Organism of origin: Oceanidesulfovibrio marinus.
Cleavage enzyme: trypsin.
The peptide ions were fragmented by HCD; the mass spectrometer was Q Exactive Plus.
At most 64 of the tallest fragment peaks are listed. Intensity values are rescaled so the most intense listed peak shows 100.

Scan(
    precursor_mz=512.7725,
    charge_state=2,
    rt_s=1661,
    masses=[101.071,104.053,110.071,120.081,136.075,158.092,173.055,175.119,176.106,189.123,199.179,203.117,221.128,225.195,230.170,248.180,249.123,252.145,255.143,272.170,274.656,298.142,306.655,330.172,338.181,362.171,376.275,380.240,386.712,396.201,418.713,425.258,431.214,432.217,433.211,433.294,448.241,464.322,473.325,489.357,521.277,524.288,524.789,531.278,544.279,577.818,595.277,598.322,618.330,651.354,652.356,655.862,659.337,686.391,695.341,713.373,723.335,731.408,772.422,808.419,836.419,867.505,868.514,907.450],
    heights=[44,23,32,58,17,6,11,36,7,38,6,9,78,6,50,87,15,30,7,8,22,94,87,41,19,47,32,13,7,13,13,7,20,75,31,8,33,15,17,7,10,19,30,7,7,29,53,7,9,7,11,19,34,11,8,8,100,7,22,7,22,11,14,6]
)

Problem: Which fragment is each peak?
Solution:
| m/z | ion |
|---|---|
| 189.123 | y2 +LG |
| 448.241 | b2 +(tmt)-M(ox)A |
| 595.277 | b3 +M(ox) |
| 723.335 | b4 +Q |
| 836.419 | b5 +L |
| 531.278 | b3-CH4SO |
| 659.337 | b4-CH4SO |
| 772.422 | b5-CH4SO |
| 695.341 | a4 |
| 808.419 | a5 |
| 101.071 | imm Q |
| 104.053 | imm M |
| 230.170 | cleaved tag |

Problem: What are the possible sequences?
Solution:
1) (tmt)-M(ox)AM(ox)QLLG (prob. 98%)

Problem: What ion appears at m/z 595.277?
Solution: Identity of m/z 595.277: b3 - the first 3 residues (MAM), charge 1+.